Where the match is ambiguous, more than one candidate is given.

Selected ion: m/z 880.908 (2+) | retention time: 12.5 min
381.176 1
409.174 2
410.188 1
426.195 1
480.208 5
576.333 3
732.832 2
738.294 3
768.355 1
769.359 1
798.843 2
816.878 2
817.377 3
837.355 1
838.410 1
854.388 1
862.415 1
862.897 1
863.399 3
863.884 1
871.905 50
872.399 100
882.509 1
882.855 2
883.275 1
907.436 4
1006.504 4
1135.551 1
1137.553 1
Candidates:
1. QPAEAEEVSEDKTAEK - 99%
Modified residues: none
Molecular formula: C72H117N19O32
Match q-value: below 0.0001
Observed mass: 1759.801 Da
Ions assigned: 872.399 -> precursor-NH3++ | 871.905 -> precursor-H2O++ | 480.208 -> b5-NH3+ | 907.436 -> y8+ | 1006.504 -> y9+ | 738.294 -> b7-NH3+ | 817.377 -> y15++ isotope | 576.333 -> y5+ | 816.878 -> y15++ | 409.174 -> b4-NH3+ | 732.832 -> y13++ | 798.843 -> b15-H2O++ | 837.355 -> b8-NH3+ | 1135.551 -> y10+ | 768.355 -> y14++ | 426.195 -> b4+ | 854.388 -> b8+

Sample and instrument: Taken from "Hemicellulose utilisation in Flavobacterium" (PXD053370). The sample was sourced from Flavobacterium sp. F52. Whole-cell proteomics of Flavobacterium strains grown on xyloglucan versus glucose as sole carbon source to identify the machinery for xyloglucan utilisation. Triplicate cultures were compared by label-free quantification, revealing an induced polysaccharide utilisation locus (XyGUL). Recorded for this sample: strain: DSM2064 (UW101); material: whole cells; medium: minimal A medium with xyloglucan. Proteolysis was carried out with trypsin. Acquisition instrument: Orbitrap Fusion.